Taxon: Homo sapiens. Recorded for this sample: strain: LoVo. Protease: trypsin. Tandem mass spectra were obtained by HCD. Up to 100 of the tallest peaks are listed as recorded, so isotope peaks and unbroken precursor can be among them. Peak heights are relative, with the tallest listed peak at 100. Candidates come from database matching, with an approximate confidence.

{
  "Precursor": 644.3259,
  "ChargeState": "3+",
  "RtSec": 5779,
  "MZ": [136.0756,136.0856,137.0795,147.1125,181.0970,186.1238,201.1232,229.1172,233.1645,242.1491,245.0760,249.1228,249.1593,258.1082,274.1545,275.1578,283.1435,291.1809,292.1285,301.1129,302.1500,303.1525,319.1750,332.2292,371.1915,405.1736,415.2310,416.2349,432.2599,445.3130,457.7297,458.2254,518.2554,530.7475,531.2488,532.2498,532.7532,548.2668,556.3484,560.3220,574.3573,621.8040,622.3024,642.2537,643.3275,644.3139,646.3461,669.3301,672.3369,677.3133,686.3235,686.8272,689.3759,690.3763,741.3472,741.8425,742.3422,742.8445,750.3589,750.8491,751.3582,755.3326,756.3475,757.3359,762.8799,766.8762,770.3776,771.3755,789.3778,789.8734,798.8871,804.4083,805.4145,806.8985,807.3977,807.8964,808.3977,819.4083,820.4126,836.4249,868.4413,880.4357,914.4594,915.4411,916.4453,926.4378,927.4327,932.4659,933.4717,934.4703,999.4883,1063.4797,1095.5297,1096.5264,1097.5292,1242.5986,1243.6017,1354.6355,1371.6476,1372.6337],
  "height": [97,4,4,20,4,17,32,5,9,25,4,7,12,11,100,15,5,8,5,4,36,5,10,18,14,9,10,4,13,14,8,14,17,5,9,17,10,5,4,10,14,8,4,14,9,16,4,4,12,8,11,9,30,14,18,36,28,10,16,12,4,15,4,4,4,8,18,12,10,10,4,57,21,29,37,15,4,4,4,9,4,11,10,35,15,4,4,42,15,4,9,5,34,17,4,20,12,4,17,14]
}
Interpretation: [Carbamyl]-KFLQEFYQDDELGKK, probability 0.99
Theoretical neutral mass: 1929.9472 Da
Precursor error: +4.5 ppm
Bond coverage: 12 of 14
Taxon: Homo sapiens
Peak identities:
ion	m/z
Imm-Y	136.0756
Imm-Y 13C	137.0795
y1	147.1125
internal GK	186.1238
internal LQ	242.1491
internal DE	245.0760
internal QE	258.1082
a2	291.1809
internal YQ	292.1285
b2-NH3	302.1500
b2-NH3 13C	303.1525
b2	319.1750
y3	332.2292
internal LQE	371.1915
internal QEF	405.1736
b3-NH3	415.2310
b3-NH3 13C	416.2349
b3	432.2599
y4	445.3130
y8-H2O^2	457.7297
y8-NH3^2	458.2254
y9^2	548.2668
y5-H2O	556.3484
b4	560.3220
y5	574.3573
b9^2	621.8040
b9^2 13C	622.3024
b5-NH3	672.3369
y11-H2O^2	677.3133
y11^2	686.3235
y11^2 13C	686.8272
y6	689.3759
y6 13C	690.3763
y12-H2O^2	741.3472
y12-NH3^2	741.8425
y12-NH3^2 13C	742.3422
y12-NH3^2 13C2	742.8445
y12^2	750.3589
y7	804.4083
y7 13C	805.4145
y13^2	806.8985
y13^2 13C	807.3977
y13^2 13C2	807.8964
y13^2 13C3	808.3977
b6-NH3	819.4083
b6	836.4249
y14^2	880.4357
y8-H2O	914.4594
y8-NH3	915.4411
y8-NH3 13C	916.4453
y8	932.4659
y8 13C	933.4717
y8 13C2	934.4703
b7	999.4883
y9	1095.5297
y9 13C	1096.5264
y9 13C2	1097.5292
b9	1242.5986
b9 13C	1243.6017
y11-NH3	1354.6355
y11	1371.6476